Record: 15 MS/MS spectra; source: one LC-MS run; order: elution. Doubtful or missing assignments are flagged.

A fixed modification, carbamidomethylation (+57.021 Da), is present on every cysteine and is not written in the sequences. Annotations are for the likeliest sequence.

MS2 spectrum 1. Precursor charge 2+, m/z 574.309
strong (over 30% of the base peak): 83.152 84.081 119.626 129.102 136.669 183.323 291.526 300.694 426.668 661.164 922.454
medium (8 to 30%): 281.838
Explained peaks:
mz,ion
84.08,imm(K-NH3)
129.10,y1-H2O+
922.45,y8+
Top hit: KPSVTSHTYK (tentative, 60%)

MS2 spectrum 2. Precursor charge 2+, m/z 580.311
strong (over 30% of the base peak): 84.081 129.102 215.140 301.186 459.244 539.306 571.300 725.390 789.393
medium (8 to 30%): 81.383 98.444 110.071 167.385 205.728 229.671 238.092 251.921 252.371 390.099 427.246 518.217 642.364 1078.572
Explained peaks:
mz,ion
571.30,prec-H2O++
129.10,y1-H2O+
725.39,y7-CH4SO+
84.08,imm(K-NH3)
459.24,y8++
215.14,a2+
301.19,y3+
789.39,y7+
427.25,y8-CH4SO++
642.36,y6+
Top hit: EIKM(ox)NVQGPK (good, 90%)
Mods: oxidation on M4; Cleavages seen: 4 of 9; Protein: Processing protease (BATR1942_06235, A0ABM5LWW2); Order not fixed by the main ion series: E1-I2, N5-Q7, G8-K10

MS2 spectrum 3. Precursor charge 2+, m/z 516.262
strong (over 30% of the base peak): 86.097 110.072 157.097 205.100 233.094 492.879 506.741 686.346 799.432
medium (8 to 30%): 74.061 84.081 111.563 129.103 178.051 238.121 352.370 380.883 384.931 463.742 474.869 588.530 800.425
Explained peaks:
mz,ion
205.10,a2+
233.09,b2+
686.35,y6+
799.43,y7+
86.10,imm(L/I)
110.07,imm(H)
129.10,y1-H2O+
84.08,imm(K-NH3)
74.06,a1+
Top hit: TMITAEHTK (good, 90%)
Mods: none; Cleavages seen: 2 of 8; Protein: 8-amino-7-ketopelargonate synthase (BATR1942_06300, A0ABM5LWI7); Order not fixed by the main ion series: T1-M2, T4-K9

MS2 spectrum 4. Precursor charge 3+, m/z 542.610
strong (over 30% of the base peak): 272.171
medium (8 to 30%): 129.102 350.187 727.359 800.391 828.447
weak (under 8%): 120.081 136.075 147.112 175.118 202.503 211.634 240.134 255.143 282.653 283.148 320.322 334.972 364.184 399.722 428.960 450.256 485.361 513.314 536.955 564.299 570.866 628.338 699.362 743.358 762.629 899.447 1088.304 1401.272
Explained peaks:
mz,ion
272.17,y2+
800.39,y7+
727.36,b7+
364.18,b7++
282.65,b6++
564.30,b6+
136.08,imm(Y)
255.14,y2-NH3+
628.34,y5+
513.31,y4+
899.45,y8+
175.12,y1+
699.36,a7+
743.36,y6+
450.26,b4+
120.08,b2-NH3++
Top hit: VRGHGGYVGDDQIPR (firm, 99%)
Mods: none; Cleavages seen: 9 of 14; Protein: 1,4-dihydroxy-2-naphthoyl-CoA synthase (menB, A0ABN3ZE98); Order not fixed by the main ion series: V1-H4, Q12-I13

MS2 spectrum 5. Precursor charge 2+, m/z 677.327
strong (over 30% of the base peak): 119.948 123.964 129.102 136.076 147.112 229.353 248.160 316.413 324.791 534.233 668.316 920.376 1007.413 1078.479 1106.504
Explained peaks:
mz,ion
129.10,y1-H2O+
248.16,y2+
1007.41,b8+
147.11,y1+
920.38,b7+
1106.50,b9+
668.32,prec-H2O++
136.08,imm(Y)
Top hit: RPEMNYESVTK (good, 90%)
Mods: none; Cleavages seen: 4 of 10; Protein: tRNA uridine 5-carboxymethylaminomethyl modification enzyme MnmG (mnmG, A0ABM5M390); Order not fixed by the main ion series: R1-E7

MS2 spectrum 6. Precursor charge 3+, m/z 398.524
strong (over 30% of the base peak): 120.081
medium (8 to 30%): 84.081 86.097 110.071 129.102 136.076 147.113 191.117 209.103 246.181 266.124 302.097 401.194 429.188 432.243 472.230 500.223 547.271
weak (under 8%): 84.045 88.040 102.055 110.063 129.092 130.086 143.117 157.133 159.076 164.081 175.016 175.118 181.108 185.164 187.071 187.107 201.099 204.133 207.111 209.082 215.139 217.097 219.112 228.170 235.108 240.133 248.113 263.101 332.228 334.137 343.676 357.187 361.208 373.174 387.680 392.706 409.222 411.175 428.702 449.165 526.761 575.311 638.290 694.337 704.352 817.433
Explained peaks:
mz,ion
120.08,imm(F)
500.22,b5+
129.10,y1-H2O+
246.18,y2+
429.19,b4+
110.07,imm(H)
547.27,y5+
209.10,b2+
84.08,imm(K-NH3)
302.10,int. DAD
147.11,y1+
401.19,a4+
432.24,y4+
136.08,imm(Y)
266.12,b3+
191.12,int. AF-CO
472.23,a5+
130.09,y1-NH3+
187.07,int. DA
694.34,y6+
248.11,b3-H2O+
181.11,y3++
361.21,y3+
263.10,int. FD
449.17,int. FDAD
235.11,int. YA
159.08,int. DA-CO
88.04,imm(D)
334.14,int. AFD
411.18,b4-H2O+
228.17,y2-H2O+
219.11,int. AF
207.11,int. YA-CO
Top hit: HAGYAFDADVK (firm, 99%)
Mods: none; Cleavages seen: 9 of 10; Protein: CTP synthase (pyrG, A0ABN3ZDM4); Order not fixed by the main ion series: H1-A2

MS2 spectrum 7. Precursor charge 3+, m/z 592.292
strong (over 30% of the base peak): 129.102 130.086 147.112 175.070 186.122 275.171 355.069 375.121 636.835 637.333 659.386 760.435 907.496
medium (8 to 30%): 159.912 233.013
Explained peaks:
mz,ion
129.10,y1-H2O+
637.33,y11++ isotope
275.17,y3+
636.84,y11++
907.50,y8+
760.44,y7+
147.11,y1+
175.07,a2+
130.09,y1-NH3+
659.39,y6+
375.12,b4+
Top hit: SDDGKTYTFTIRDGAK (good, 90%)
Mods: none; Cleavages seen: 7 of 15; Protein: Oligopeptide ABC transporter (Binding lipoprotein) (BATR1942_03350, A0ABM5LUU7); Order not fixed by the main ion series: S1-G4, T6-T8, I11-D13, G14-A15

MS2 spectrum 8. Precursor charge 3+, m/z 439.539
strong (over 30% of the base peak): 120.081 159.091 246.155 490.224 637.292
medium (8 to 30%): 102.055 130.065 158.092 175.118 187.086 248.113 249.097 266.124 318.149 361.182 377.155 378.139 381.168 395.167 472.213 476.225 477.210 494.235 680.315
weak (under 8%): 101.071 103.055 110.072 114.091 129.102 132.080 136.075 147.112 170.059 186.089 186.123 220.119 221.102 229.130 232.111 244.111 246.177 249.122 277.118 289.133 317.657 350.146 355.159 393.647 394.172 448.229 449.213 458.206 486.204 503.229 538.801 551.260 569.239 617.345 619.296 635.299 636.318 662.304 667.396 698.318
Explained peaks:
mz,ion
246.16,y2+
120.08,imm(F)
159.09,imm(W)
490.22,y4+
637.29,y5+
361.18,y3+
378.14,b3-NH3+
477.21,b4-NH3+
175.12,y1+
395.17,b3+
249.10,b2-NH3+
476.23,b4-H2O+
494.24,b4+
248.11,b2-H2O+
680.32,b5+
472.21,y4-H2O+
266.12,b2+
158.09,y1-NH3+
102.06,imm(E)
377.16,b3-H2O+
110.07,imm(H)
249.12,int. FE-CO
229.13,y2-NH3+
277.12,int. FE
662.30,b5-H2O+
101.07,a1+
Top hit: QHEVWFEDAR (firm, 99%)
Mods: none; Cleavages seen: 8 of 9; Protein: Spore peptidoglycan hydrolase (BATR1942_18690, A0ABN3ZFU9); Order not fixed by the main ion series: Q1-H2

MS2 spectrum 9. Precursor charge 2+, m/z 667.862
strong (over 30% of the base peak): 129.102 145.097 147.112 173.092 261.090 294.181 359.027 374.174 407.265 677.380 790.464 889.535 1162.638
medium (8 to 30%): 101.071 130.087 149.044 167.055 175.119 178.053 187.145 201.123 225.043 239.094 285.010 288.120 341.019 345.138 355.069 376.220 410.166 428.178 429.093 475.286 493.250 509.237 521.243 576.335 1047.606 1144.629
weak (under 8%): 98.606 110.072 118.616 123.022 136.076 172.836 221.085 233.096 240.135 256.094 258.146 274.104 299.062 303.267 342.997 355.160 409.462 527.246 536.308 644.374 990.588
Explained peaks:
mz,ion
145.10,a2+
790.46,y7+
129.10,y1-H2O+
173.09,b2+
677.38,y6+
1162.64,y11+
889.54,y8+
147.11,y1+
376.22,y3+
576.34,y5+
1047.61,y10+
428.18,b5-H2O+
130.09,y1-NH3+
101.07,imm(Q)
288.12,b3+
1144.63,y11-H2O+
475.29,y4+
345.14,b4+
258.15,y2-NH3+
256.09,int. DGT-H2O
990.59,y9+
527.25,b6-H2O+
274.10,int. DGT
Top hit: TADGTVLTTVTQK (firm, 99%)
Mods: none; Cleavages seen: 10 of 12; Protein: GTPase HflX (hflX, A0ABN3Z9Y5); Order not fixed by the main ion series: T1-A2, T11-Q12

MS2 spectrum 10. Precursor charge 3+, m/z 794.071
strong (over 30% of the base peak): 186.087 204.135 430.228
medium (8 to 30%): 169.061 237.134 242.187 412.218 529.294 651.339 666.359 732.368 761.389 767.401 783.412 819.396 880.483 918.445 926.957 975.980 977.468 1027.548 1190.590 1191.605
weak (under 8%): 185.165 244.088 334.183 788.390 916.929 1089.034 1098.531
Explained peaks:
mz,ion
430.23,y4+
204.14,y2+
186.09,b2+
1027.55,y9+
975.98,b16++
767.40,y7+
169.06,b2-NH3+
237.13,int. HV
412.22,y4-H2O+
880.48,y8+
529.29,y5+
666.36,y6+
242.19,int. LK
819.40,b7+
977.47,y16++
651.34,y11-NH3++
1190.59,b10+
732.37,y18+++
1089.03,b18++
788.39,prec-NH3+++
Top hit: GQLKNYDKDQYFLTHVPEGK (firm, 99%)
Mods: none; Cleavages seen: 11 of 19; Protein: ATP-dependent zinc metalloprotease FtsH (ftsH, A0ABN3ZFS3); Order not fixed by the main ion series: G1-Q2, L3-K4, N5-D7, K8-Q10, P17-E18, G19-K20

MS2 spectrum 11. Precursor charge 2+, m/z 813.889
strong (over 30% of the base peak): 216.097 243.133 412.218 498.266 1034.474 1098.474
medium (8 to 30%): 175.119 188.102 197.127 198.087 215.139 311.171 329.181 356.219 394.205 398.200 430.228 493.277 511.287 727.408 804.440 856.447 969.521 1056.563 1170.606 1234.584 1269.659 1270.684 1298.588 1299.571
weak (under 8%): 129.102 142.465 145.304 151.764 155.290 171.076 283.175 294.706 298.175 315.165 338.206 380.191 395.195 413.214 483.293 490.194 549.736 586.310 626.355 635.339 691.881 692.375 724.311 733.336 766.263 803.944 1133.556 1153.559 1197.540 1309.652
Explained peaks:
mz,ion
1098.47,y9+
1034.47,y9-CH4SO+
412.22,b4-H2O+
216.10,b2+
1298.59,y11+
198.09,b2-H2O+
188.10,a2+
311.17,b3-H2O+
430.23,b4+
329.18,b3+
511.29,b5-H2O+
1234.58,y11-CH4SO+
549.74,y9++
298.18,int. TVP
766.26,int. PYNDM(ox)E
1197.54,y10+
724.31,y6+
490.19,int. PYND
129.10,y1-H2O+
Top hit: NTITVPYNDM(ox)ESVK (good, 90%)
Mods: oxidation on M10; Cleavages seen: 5 of 13; Protein: Glutamate-1-semialdehyde 2,1-aminomutase (hemL, A0ABM5LZJ0); Order not fixed by the main ion series: N1-T2, P6-N8, D9-K14
Likely also present: ELIVNSIETKPPER/2 at m/z 812.95, with y1+ 175.12, b2+ 243.13, b3+ 356.22, y4+ 498.27, y5+ 626.36, y6+ 727.41, y7+ 856.45, y9+ 1056.56, y10+ 1170.61

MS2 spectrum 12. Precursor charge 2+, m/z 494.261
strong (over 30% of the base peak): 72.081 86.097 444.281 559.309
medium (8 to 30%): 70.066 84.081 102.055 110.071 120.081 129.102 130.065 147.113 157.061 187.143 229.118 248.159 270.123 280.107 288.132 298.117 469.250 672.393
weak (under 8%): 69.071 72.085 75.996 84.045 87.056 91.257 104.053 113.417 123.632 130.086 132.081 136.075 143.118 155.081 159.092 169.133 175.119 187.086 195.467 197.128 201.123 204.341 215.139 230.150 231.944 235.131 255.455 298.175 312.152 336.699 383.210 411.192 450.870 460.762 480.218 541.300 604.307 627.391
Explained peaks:
mz,ion
86.10,imm(L/I)
444.28,y4+
72.08,imm(V)
559.31,y5+
84.08,imm(K-NH3)
672.39,y6+
248.16,y2+
70.07,imm(P)
298.12,b2-H2O+
129.10,y1-H2O+
288.13,a2+
147.11,y1+
102.06,a1+
229.12,int. ID
84.05,imm(E-H2O)
298.18,int. PVT
130.09,y1-NH3+
169.13,int. PV-CO
197.13,int. PV
312.15,int. DPV
230.15,y2-H2O+
201.12,int. VT
336.70,y6++
541.30,y5-H2O+
159.09,imm(W)
Top hit: EWIDPVTK (firm, 99%)
Mods: none; Cleavages seen: 5 of 7; Protein: serine-type D-Ala-D-Ala carboxypeptidase (BATR1942_05375, A0ABM5LW03); Order not fixed by the main ion series: E1-W2, P5-V6

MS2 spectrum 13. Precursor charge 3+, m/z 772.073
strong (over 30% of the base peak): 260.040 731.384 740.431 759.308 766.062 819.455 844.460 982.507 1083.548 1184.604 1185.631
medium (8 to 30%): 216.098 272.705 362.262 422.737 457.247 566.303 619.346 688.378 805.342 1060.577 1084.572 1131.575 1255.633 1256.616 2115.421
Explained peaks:
mz,ion
731.38,b7+
982.51,y8+
844.46,b8+
819.46,y7+
1184.60,y10+
1083.55,y9+
766.06,prec-H2O+++
216.10,int. SQ
1255.63,y11+
619.35,y5+
1084.57,b20++
457.25,b9-H2O++
422.74,b8++
Top hit: RFLEGAGLSQATTYSLTNEKK (good, 90%)
Mods: none; Cleavages seen: 9 of 20; Protein: Phenylalanine--tRNA ligase beta subunit (pheT, A0ABM5LZQ7); Order not fixed by the main ion series: R1-G7, S9-Q10, S15-L16, T17-K20

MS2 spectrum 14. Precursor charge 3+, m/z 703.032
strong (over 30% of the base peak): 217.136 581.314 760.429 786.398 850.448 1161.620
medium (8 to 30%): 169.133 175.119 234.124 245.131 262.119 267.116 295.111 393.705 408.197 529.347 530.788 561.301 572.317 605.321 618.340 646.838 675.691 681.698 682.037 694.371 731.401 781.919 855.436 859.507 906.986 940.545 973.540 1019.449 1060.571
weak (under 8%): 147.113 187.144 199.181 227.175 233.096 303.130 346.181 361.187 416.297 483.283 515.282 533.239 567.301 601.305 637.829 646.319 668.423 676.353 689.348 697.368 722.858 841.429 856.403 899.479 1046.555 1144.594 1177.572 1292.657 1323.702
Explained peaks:
mz,ion
850.45,y15++
175.12,y1+
781.92,y14++
682.04,prec-CH4SO+++ isotope
731.40,y13++
295.11,b2+
408.20,b3+
906.99,y16++
267.12,a2+
681.70,prec-CH4SO+++
697.37,prec-NH3+++
483.28,y8++
567.30,y15+++
856.40,b7-NH3+
841.43,y15-H2O++
Top hit: M(ox)FIHTVQPGDSLFSISRR (good, 90%)
Mods: oxidation on M1; Cleavages seen: 6 of 17; Protein: Spore cortex lytic enzyme (BATR1942_00375, A0ABN3Z4V8); Order not fixed by the main ion series: M1-F2, V6-D10, S11-R17

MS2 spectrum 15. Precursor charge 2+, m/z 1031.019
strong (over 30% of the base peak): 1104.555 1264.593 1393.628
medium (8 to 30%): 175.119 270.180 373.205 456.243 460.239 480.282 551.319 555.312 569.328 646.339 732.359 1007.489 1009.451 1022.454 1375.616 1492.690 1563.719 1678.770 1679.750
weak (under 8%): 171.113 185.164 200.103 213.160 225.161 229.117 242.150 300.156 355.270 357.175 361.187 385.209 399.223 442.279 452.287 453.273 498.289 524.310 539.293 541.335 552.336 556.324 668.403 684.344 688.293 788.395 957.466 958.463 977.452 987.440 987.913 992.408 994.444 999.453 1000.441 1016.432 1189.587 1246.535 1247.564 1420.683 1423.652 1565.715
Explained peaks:
mz,ion
1104.56,y10+
1393.63,y12+
1264.59,y11+
270.18,b3+
1492.69,y13+
373.21,y3+
460.24,y4+
1678.77,y15+
1563.72,y14+
569.33,b6+
646.34,y6+
1007.49,y9+
1375.62,y12-H2O+
480.28,b5-H2O+
551.32,b6-H2O+
300.16,int. LDA
399.22,int. VLDA
498.29,b5+
385.21,int. GVLD
541.34,a6+
1247.56,y11-NH3+
957.47,b9+
171.11,b2+
668.40,b7+
229.12,int. LD
213.16,int. VL
185.16,int. VL-CO
Top hit: LGVLDAVECPPTYSVSPEK (firm, 99%)
Mods: only the fixed ones; Cleavages seen: 12 of 18; Protein: N-acetylmuramic acid 6-phosphate etherase (murQ, A0ABN3ZH25); Order not fixed by the main ion series: L1-G2, P11-Y13, S14-V15, P17-K19

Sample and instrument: Taxonomy: Bacillus atrophaeus ATCC 9372. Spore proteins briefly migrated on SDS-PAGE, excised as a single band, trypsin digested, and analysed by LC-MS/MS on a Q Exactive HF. Peptides were generated by digestion with trypsin. MS used: Q Exactive HF.